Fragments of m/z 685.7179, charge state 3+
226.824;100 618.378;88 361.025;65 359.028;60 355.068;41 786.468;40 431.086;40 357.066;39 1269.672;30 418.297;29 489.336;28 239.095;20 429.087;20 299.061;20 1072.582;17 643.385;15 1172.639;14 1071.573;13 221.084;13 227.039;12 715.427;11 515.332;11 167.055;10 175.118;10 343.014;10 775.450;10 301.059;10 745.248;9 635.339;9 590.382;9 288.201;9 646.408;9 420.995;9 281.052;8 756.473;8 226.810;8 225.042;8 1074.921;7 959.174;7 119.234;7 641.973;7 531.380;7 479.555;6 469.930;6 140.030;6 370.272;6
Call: (+304.21)-LAEPAPTGEQ(+0.98)LQNILR
Probability correct: 95%
Molecular formula: C84[13C]7H152N22[15N]2O29 | Monoisotopic mass: 2054.1333 Da | Precursor error: -0.7 ppm | Matched intensity: 35% | Cleavages seen: 12 of 15 | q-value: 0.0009 | Observed mass: 2054.132 Da | Order not fixed by the main ion series: G8-Q10, N13-I14
Marked peaks: y(1) (175.118), y(2) (288.201), y(4) (515.332), y(5) (643.385), y(6) (756.473), y(9) (1071.573), y(10) (1172.639), y(11) (1269.672), y(11)(2+) (635.339), b(1) (418.297), b(2) (489.336), b(3) (618.378), b(4) (715.427), b(5) (786.468), a(3) (590.382)

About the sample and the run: The proteins underwent trypsin digestion. Tandem mass spectra were obtained on Orbitrap Fusion Lumos.